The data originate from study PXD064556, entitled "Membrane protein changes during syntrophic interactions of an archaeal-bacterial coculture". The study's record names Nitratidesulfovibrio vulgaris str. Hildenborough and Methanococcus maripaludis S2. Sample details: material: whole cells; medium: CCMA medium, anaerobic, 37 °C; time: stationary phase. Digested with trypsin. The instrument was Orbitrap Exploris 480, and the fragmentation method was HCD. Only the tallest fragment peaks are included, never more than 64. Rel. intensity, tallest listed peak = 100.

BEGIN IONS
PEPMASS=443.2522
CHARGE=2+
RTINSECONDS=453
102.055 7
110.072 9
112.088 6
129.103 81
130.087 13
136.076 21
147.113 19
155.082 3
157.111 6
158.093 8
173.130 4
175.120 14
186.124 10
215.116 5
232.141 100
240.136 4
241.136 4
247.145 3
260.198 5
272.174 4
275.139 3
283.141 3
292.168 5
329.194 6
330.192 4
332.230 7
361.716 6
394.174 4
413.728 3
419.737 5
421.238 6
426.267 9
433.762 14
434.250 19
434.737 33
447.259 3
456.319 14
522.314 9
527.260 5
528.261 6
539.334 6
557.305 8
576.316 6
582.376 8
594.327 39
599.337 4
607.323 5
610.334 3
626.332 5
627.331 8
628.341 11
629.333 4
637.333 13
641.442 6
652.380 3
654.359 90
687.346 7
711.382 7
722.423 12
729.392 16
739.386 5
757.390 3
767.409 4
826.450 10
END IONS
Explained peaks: 112.088: immonium R-NH3; 158.093: y1-NH3; 175.120: y1; 215.116: y2-NH3; 232.141: y2; 329.194: b3; 434.737: precursor-NH3 2+; 539.334: b5; 557.305: y5; 610.334: y6-H2O; 628.341: y6; 637.333: b6-NH3; 654.359: b6; 711.382: b7; 729.392: y7
Candidate: RTAPLDGR
Match probability: 0.99
Could also be: n/a
Calculated mass: 884.4828 Da; Precursor mass error: +7.9 ppm; Explained intensity: 42%; Bond coverage: 6 of 7; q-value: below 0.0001